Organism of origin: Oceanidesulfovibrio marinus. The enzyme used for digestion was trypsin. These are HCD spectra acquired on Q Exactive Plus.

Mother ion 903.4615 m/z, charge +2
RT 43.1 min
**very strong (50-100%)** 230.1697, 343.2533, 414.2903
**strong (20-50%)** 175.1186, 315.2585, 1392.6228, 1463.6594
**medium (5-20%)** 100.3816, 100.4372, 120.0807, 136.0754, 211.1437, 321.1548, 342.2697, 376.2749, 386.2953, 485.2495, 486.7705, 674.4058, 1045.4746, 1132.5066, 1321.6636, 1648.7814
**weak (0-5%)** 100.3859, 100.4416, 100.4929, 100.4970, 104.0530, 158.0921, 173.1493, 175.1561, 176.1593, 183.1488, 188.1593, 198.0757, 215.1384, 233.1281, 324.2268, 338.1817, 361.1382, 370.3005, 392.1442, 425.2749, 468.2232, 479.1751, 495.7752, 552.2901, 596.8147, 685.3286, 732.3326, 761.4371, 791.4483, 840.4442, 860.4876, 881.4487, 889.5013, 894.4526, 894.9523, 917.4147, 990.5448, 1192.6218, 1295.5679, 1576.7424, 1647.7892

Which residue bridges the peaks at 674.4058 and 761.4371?
Gap 87.0313: serine (S), residue mass 87.0320.

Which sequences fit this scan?
[TMT6plex]-IAPYSGATMAEFYR, 99%

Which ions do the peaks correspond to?
104.0530 imm M, 120.0807 imm F, 136.0754 imm Y, 158.0921 y1-17, 175.1186 y1, 230.1697 tag ion, 315.2585 a1, 321.1548 y2-17, 338.1817 y2, 343.2533 b1, 386.2953 a2, 414.2903 b2, 468.2232 y3-17, 485.2495 y3, 674.4058 b4, 685.3286 y5, 732.3326 y13^2+, 761.4371 b5, 889.5013 b7, 894.4526 precursor-18^2+, 894.9523 precursor-18^2+ iso1, 917.4147 y7, 990.5448 b8, 1045.4746 y9, 1132.5066 y10, 1192.6218 b10, 1295.5679 y11, 1321.6636 b11, 1392.6228 y12, 1463.6594 y13